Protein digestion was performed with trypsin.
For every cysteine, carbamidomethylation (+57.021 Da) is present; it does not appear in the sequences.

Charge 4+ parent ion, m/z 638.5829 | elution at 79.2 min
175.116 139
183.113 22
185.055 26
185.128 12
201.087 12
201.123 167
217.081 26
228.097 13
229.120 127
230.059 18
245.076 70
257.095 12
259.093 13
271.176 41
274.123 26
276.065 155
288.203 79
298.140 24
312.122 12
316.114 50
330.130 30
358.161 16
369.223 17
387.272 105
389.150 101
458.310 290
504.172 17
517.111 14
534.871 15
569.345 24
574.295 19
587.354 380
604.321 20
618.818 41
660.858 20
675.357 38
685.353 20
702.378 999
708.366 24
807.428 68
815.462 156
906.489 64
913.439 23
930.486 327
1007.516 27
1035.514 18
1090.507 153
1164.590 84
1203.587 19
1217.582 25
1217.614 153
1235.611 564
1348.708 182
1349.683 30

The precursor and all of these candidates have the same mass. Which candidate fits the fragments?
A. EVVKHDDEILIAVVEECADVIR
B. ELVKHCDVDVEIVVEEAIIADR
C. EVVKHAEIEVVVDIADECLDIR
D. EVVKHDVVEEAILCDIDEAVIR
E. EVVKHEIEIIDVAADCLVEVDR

Option D: EVVKHDVVEEAILCDIDEAVIR. Matching b and y ions: 6 for A, 2 for B, 4 for C, 17 for D and 2 for E.

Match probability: 99%
Explained peaks: y6 = 702.38 | b11 = 1235.61 | y5 = 587.35 | y8 = 930.49 | y4 = 458.31 | b12 = 1348.71 | a2 = 201.12 | y7 = 815.46 | int. CD = 276.07 | y9 = 1090.51 | b11-H2O = 1217.61 | y1 = 175.12 | b2 = 229.12 | y3 = 387.27 | int. LCD = 389.15 | b10 = 1164.59 | y2 = 288.20 | int. DE = 245.08 | b7 = 807.43 | b8 = 906.49 | int. DEA = 316.11 | y2-NH3 = 271.18 | int. EEA = 330.13 | int. LC = 274.12 | int. DE-CO = 217.08 | y5-H2O = 569.35 | b6 = 708.37 | y6-NH3 = 685.35 | b10-NH3^2+ = 574.30 | y10 = 1203.59 | int. CDID = 504.17 | int. VEE = 358.16 | int. EE = 259.09 | int. AI = 185.13 | int. EA = 201.09